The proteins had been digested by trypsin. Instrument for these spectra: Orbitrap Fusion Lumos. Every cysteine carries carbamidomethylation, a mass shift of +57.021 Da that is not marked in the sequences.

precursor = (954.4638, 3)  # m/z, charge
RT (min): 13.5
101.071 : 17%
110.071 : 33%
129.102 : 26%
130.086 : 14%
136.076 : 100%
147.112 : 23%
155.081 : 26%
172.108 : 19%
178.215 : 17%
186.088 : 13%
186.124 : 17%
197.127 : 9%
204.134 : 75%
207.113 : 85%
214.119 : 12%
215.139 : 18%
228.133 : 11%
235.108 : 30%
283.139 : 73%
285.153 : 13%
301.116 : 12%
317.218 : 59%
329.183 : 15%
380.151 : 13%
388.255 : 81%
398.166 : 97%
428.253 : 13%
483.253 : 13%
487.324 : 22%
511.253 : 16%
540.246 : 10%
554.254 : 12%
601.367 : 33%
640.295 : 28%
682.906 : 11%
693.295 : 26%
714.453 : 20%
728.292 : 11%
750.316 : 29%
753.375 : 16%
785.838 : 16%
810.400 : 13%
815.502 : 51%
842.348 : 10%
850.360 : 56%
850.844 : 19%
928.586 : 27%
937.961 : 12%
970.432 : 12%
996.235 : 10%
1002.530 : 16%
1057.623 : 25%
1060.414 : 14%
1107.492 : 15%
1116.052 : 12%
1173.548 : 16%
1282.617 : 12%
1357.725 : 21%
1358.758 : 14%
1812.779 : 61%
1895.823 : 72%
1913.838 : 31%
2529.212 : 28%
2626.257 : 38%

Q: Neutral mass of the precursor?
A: With 1.00728 as the proton mass, (m/z − 1.00728) × 3 = 2860.370 Da.

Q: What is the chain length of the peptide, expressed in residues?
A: Length: 26 residues.

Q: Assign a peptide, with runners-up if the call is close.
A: YAPGQDLELGCHYDNAELTLNVALGK
Assignment confidence: 99%

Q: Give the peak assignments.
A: immonium Q 101.071, immonium H 110.071, y1-H2O 129.102, y1-NH3 130.086, immonium Y 136.076, y1 147.112, internal PG 155.081, internal GQ 186.088, y2-H2O 186.124, internal LT-H2O 197.127, y2 204.134, a2 207.113, internal NV 214.119, internal LT 215.139, internal LN 228.133, b2 235.108, internal PGQ 283.139, internal NVA 285.153, internal GQD 301.116, y3 317.218, internal TLN 329.183, y4 388.255, internal PGQD 398.166, internal TLNV 428.253, y5 487.324, internal PGQDL 511.253, y6 601.367, internal PGQDLE 640.295, y7 714.453, y8 815.502, y9 928.586, y17^2+ 937.961, y10 1057.623, y13 1357.725

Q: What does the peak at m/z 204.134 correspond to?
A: The peak at m/z 204.134 belongs to y2, i.e. the last 2 residues (GK), charge 1+.